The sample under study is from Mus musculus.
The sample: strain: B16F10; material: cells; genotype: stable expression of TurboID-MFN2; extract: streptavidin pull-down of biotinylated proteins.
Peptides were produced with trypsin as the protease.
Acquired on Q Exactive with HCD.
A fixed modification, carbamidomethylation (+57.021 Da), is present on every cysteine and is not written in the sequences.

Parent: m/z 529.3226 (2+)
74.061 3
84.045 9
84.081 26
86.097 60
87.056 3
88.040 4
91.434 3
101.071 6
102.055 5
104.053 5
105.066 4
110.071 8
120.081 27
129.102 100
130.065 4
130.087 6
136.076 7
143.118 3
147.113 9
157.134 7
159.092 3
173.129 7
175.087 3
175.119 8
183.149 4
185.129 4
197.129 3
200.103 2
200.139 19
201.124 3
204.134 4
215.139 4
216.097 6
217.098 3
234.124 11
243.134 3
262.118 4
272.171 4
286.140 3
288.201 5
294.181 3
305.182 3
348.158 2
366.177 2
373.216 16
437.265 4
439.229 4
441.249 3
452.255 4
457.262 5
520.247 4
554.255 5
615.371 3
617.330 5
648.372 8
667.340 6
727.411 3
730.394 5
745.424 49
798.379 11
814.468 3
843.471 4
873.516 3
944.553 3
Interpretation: IAKPPVFTGK
P(correct): 99%
Modified residues: none; Elemental formula: C51H84N12O12; Calculated monoisotopic mass: 1056.6332 Da; Intensity explained: 61%; Cleavages seen: 8 of 9; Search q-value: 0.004; From protein: Lipoamide acyltransferase component of branched-chain alpha-keto acid dehydrogenase complex, mitochondrial (Dbt, P53395); Position in protein: 241-250; Taxon: Mus musculus; Specificity: one end was not made by the enzyme; Order taken from the database: P5-V6
Ion assignments: imm(T) at 74.061; imm(K-NH3) at 84.081; imm(L/I) at 86.097; imm(F) at 120.081; y1-H2O at 129.102; y1-NH3 at 130.087; y1 at 147.113; a2 at 157.134; b2 at 185.129; y2 at 204.134; int PPV at 294.181; y3 at 305.182; y7++ at 373.216; y8++ at 437.265; int PPVF at 441.249; y4 at 452.255; y6 at 648.372; y7-H2O at 727.411; y7 at 745.424; y8 at 873.516; y9 at 944.553